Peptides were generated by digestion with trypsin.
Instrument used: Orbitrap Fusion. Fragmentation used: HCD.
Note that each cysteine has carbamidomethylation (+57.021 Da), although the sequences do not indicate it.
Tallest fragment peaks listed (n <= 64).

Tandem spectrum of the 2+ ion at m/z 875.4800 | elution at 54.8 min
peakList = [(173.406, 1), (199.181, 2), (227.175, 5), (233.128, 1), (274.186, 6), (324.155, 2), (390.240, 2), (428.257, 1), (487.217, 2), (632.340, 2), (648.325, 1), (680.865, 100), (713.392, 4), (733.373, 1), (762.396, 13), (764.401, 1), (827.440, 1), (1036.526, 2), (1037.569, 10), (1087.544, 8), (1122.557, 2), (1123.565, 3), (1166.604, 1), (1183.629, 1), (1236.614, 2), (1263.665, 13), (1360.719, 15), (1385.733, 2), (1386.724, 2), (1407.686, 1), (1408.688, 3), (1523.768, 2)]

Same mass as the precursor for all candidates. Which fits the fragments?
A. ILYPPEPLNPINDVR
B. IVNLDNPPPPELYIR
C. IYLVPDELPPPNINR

It is A, ILYPPEPLNPINDVR.

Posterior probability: 0.99
Ions assigned: 199.181 (a2), 227.175 (b2), 274.186 (y2), 324.155 (internal PPE), 390.240 (b3), 487.217 (internal YPPE), 632.340 (y11++), 680.865 (y12++), 713.392 (b6), 762.396 (y13++), 827.440 (y7), 1037.569 (b9), 1166.604 (y10), 1263.665 (y11), 1360.719 (y12), 1523.768 (y13)